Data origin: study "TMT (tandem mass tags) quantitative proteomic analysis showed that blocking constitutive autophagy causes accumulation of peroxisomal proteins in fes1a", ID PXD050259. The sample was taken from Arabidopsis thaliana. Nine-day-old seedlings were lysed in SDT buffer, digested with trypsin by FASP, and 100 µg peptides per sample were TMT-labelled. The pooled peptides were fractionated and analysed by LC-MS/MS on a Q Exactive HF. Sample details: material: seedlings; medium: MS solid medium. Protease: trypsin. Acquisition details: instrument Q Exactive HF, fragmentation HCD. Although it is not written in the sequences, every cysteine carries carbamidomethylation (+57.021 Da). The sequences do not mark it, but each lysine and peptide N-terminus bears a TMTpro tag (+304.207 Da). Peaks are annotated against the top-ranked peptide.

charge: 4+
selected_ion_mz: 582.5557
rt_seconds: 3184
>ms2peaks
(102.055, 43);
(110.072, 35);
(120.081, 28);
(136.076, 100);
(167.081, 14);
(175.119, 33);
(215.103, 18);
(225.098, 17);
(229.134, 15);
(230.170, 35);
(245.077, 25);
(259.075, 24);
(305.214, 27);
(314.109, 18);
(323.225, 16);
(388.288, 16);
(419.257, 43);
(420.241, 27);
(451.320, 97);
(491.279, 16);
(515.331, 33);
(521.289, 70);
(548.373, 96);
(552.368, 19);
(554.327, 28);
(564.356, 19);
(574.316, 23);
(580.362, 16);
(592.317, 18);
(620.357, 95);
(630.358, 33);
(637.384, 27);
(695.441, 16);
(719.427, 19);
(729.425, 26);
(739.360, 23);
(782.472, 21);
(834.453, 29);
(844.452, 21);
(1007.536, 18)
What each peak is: 451.32: y1; 548.37: y2; 695.44: y3; 782.47: y4; 420.24: b1; 521.29: b2; 620.36: b3; 719.43: b4; 834.45: b5; 215.10: internal VD; 225.10: internal SH; 245.08: internal DE; 102.06: imm. E; 110.07: imm. H; 120.08: imm. F; 305.21: cleaved tag
What it could be:
  DTVVDEAGETSHSFPK [99%]
PTMs: only the fixed ones
Formula: C89[13C]14H161N21[15N]4O35
Precursor mass error: -0.0 ppm
Explained intensity: 51%
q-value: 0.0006
Order taken from the database: E6-H12